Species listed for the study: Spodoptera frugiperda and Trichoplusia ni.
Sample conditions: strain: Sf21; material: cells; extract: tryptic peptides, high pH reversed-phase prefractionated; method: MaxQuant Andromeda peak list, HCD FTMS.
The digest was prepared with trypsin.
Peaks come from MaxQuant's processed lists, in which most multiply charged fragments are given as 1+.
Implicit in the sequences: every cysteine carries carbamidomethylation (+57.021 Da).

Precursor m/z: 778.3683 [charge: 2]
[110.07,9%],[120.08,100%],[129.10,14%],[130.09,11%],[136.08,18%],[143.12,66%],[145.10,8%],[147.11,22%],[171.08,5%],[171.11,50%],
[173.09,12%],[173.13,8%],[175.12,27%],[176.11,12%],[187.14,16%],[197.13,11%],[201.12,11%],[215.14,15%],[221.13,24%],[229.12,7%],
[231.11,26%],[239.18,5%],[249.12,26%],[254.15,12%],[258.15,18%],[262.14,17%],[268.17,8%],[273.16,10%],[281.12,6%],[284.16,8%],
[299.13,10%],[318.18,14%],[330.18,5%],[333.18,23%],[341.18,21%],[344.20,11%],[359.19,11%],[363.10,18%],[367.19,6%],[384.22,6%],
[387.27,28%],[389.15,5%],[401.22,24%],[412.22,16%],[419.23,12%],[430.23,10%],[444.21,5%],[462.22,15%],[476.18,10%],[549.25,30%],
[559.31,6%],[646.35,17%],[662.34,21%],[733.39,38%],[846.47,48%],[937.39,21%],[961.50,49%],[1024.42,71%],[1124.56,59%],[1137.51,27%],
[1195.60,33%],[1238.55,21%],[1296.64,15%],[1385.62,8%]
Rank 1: AVFTLSCDLSEADK
Confidence: 0.99
Could also be: nothing close
Modifications: only the fixed ones
Formula: C66H106N16O25S
Theoretical neutral mass: 1554.7236 Da
Intensity explained: 58%
Bond coverage: 11 of 13
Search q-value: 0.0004
Species: Spodoptera frugiperda
Order not fixed by the main ion series: A1-V2, C7-D8
Fragment annotation: 120.08 -> immonium F; 129.10 -> y1-H2O; 130.09 -> y1-NH3; 143.12 -> a2; 147.11 -> y1; 171.11 -> b2; 173.13 -> int(LS-CO); 187.14 -> int(TL-CO); 197.13 -> int(TL-H2O); 201.12 -> int(LS); 215.14 -> int(TL); 221.13 -> int(FT-CO); 229.12 -> int(DL); 231.11 -> int(FT-H2O); 249.12 -> int(FT); 262.14 -> y2; 318.18 -> b3; 333.18 -> y3; 363.10 -> int(SCD); 389.15 -> int(CDL); 401.22 -> b4-H2O; 419.23 -> b4; 444.21 -> y4-H2O; 462.22 -> y4; 476.18 -> int(LSCD); 549.25 -> y5; 662.34 -> y6; 937.39 -> y8; 1024.42 -> y9; 1137.51 -> y10; 1238.55 -> y11; 1385.62 -> y12